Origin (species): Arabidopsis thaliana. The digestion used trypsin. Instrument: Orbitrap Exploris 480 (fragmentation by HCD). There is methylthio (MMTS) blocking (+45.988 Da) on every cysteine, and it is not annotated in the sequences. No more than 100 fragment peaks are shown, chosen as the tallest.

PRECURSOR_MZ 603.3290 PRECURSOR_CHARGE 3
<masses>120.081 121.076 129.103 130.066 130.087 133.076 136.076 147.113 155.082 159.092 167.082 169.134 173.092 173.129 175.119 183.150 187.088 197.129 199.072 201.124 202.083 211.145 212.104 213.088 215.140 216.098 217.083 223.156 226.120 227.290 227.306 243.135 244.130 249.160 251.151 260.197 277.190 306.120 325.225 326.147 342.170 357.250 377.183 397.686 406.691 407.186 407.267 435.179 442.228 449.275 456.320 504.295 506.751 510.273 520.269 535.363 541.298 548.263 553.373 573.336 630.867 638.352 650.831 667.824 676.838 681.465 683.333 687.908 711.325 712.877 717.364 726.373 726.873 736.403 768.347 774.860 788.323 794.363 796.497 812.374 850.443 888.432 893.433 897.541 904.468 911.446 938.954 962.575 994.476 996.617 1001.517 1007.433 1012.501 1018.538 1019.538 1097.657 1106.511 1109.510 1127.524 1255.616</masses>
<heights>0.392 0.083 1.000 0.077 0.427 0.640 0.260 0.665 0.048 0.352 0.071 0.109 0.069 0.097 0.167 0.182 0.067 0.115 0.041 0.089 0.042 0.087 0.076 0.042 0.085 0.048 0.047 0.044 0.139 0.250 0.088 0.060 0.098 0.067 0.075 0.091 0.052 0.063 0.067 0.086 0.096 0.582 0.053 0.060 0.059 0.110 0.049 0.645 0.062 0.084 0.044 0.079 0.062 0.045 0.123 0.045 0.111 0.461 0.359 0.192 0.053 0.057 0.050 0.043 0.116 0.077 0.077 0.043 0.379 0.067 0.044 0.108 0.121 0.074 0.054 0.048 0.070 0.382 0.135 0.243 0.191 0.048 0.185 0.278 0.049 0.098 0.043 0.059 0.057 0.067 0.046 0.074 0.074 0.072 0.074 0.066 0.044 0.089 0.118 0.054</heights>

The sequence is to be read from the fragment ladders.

For precursor m/z 603.3290 and charge 3+: neutral mass 1806.965 Da.

y fragments, read from the C-terminus, starting with one water and one proton (19.018):
y1 147.113: +128.095 = K
y2 260.197: +113.084 = L/I
y3 357.250: +97.053 = P
y4 456.320: +99.070 = V
y5 553.373: +97.053 = P
y6 681.465: +128.092 = K
y7 796.497: +115.032 = D
y8 897.541: +101.044 = T
y9 996.617: +99.076 = V
y10 1097.657: +101.040 = T
Beyond the last y ion, up to the whole peptide (MH+): 710.32 = a gap (residues unknown)

Starting from a proton (1.007), the b series reads from the N-terminus:
b? 435.179: +434.172 = a gap (residues unknown)
b? 548.263: +113.084 = L/I
b? 711.325: +163.062 = Y
b? 812.374: +101.049 = T
b? 911.446: +99.072 = V
b? 1012.501: +101.055 = T
b? 1127.524: +115.023 = D
b? 1255.616: +128.092 = K

What the steps support is [434.172 Da]LYTVTDKPVPLK; they leave the rest open. Any L could be I.

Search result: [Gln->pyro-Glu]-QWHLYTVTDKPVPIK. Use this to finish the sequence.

434.172: [Gln->pyro-Glu]-QWH, 434.170 by calculation
Whole peptide: calculated 1806.967 Da, measured 1806.965.

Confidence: confident
What each peak is:
mz,ion
129.103,y1-H2O
130.087,y1-NH3
136.076,imm. Y
147.113,y1
159.092,imm. W
169.134,int. PV-CO
173.129,int. TV-CO
183.150,int. PI-CO
197.129,int. PV
199.072,int. TD-H2O
201.124,int. TV
211.145,int. PI
217.083,int. TD
223.156,int. HL-CO
244.130,int. DK
251.151,int. HL
260.197,y2
277.190,y5++
325.225,int. KPV
357.250,y3
397.686,b6-H2O++
406.691,b6++
407.186,a3
407.267,int. PVPI
435.179,b3
442.228,int. TDKP
449.275,y8++
456.320,y4
504.295,y13+++
506.751,b8++
520.269,a4
548.263,b4
553.373,y5
630.867,y11++
676.838,b11++
681.465,y6
683.333,a5
711.325,b5
717.364,b12-H2O++
726.373,b12++
726.873,b12++ isotope
794.363,b6-H2O
796.497,y7
812.374,b6
893.433,b7-H2O
897.541,y8
911.446,b7
994.476,b8-H2O
996.617,y9
1012.501,b8
1097.657,y10
1109.510,b9-H2O
1127.524,b9
1255.616,b10